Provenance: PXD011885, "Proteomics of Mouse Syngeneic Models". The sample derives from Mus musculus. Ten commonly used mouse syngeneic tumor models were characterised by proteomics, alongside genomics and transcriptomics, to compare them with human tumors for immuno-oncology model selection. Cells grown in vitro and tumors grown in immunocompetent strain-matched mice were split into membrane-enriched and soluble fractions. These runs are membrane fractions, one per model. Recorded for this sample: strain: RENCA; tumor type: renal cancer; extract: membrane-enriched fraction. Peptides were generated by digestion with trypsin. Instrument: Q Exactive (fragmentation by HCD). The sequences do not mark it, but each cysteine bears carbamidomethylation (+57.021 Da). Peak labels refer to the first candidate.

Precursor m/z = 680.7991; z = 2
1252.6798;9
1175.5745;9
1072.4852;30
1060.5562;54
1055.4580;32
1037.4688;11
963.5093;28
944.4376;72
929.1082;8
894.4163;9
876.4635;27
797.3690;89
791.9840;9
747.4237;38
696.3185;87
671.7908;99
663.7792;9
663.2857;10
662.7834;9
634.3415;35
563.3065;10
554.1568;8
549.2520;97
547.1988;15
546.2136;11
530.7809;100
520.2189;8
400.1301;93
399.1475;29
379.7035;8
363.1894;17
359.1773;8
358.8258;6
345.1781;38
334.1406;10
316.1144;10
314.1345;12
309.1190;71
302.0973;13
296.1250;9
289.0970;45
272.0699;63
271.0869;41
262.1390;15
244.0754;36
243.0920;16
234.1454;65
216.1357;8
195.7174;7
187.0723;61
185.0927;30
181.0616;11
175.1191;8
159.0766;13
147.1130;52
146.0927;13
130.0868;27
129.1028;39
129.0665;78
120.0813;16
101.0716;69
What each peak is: prec-H2O++ 671.7908, y5+ 549.2520, b3-NH3+ 400.1301, y7+ 797.3690, y6+ 696.3185, y8+ 944.4376, a1+ 101.0716, y2+ 234.1454, b2-NH3+ 272.0699, y1+ 147.1130, b2+ 289.0970, b2-H2O+ 271.0869, y1-H2O+ 129.1028, y3-H2O+ 345.1781, b3-H2O+ 399.1475, y1-NH3+ 130.0868, y3+ 363.1894, immonium F 120.0813, b4-NH3+ 547.1988, b4-H2O+ 546.2136, internal GEE 316.1144, internal FGE 334.1406, y2-H2O+ 216.1357
Interpretation: QCQFTFGEESK - almost certain, 99%
Elemental formula: C58H85N15O21S
Bond coverage: 8 of 10
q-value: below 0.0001
Order taken from the database: Q1-C2, G7-E8
Probable second peptide in the scan: GEDPSELATTVDK [z=2] - b2+ 187.0723, y2+ 262.1390, b3+ 302.0973, y5+ 563.3065, y6+ 634.3415, y7+ 747.4237, y8+ 876.4635, y10+ 1060.5562, y11+ 1175.5745